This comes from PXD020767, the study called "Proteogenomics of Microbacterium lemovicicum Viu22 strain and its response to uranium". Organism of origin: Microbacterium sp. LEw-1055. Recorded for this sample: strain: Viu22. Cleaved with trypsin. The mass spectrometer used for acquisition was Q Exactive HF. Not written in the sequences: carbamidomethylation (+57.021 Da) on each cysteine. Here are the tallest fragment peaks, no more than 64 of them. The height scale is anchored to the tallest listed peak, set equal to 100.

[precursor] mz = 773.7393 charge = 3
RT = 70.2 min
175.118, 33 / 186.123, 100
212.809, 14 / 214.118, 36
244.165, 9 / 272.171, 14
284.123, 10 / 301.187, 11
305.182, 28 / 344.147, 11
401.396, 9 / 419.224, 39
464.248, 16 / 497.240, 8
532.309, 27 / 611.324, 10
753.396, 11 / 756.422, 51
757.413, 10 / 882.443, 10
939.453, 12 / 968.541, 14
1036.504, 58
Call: NVANASGLKVTEVPGEAAFYGPK (prob. 90%)
Modified residues: none
Elemental formula: C104H163N27O33
Monoisotopic mass: 2318.1907 Da
Precursor mass error: +2.3 ppm
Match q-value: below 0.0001
Precursor neutral mass: 2318.196 Da
Peak annotations: y2 +PK = 244.17 | y3 +G = 301.19 | y4 +Y = 464.25 | y5 +F = 611.32 | y7 +AA = 753.40 | y8 +E = 882.44 | y9 +G = 939.45 | y10 +P = 1036.50 | b2 +NV = 214.12 | b9-H2O^2 = 419.22 | a2 = 186.12 | PGE internal = 284.12